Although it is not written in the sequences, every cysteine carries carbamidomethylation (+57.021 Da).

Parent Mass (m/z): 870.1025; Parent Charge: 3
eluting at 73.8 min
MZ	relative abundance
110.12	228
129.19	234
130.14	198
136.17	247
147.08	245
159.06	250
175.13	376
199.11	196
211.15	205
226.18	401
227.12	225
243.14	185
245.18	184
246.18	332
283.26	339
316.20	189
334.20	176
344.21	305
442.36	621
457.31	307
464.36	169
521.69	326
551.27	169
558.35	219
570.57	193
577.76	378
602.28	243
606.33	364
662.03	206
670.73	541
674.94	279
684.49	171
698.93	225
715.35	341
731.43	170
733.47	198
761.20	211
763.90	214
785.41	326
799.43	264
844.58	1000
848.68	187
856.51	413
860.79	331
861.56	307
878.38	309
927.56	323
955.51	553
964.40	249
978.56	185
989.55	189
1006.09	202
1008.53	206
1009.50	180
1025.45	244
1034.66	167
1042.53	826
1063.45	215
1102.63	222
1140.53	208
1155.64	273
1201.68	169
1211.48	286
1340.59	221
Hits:
#1 TM(+15.99)DTHLYFEGELIDAATNKPVVK, 0.99
PTMs: oxidation on M2 | Calculated mass: 2607.2891 Da | Precursor mass error: -1.3 ppm | Intensity explained: 42% | Residues the ladder does not order: T1-H5, E9-G10, N18-K19, P20-V21
Labelled peaks: y1 (147.08) | y2 (246.18) | y4 (442.36) | y6 (684.49) | y7 (785.41) | y8 (856.51) | y9 (927.56) | y9 2+ (464.36) | y10 (1042.53) | y10 2+ (521.69) | y11 (1155.64) | b5 (602.28) | b6 (715.35) | b7 (878.38) | b8 (1025.45) | b10 (1211.48) | b10 2+ (606.33) | b11 (1340.59) | b11 2+ (670.73) | y1-H2O (129.19) | b9 2+ or y16 3+ (577.76) | imm H (110.12) | imm Y (136.17)

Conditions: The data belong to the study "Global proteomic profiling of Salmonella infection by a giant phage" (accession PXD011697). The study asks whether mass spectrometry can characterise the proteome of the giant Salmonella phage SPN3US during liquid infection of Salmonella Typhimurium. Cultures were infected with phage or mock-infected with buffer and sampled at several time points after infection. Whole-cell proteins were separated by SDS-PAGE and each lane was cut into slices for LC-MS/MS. Sample conditions: organism: Salmonella enterica serovar Typhimurium; material: cells; medium: M9CA medium with glucose. Digestion enzyme: trypsin. Note that the instrument was Orbitrap Fusion Lumos. Fragment masses are of low resolution, good to about 0.5 m/z.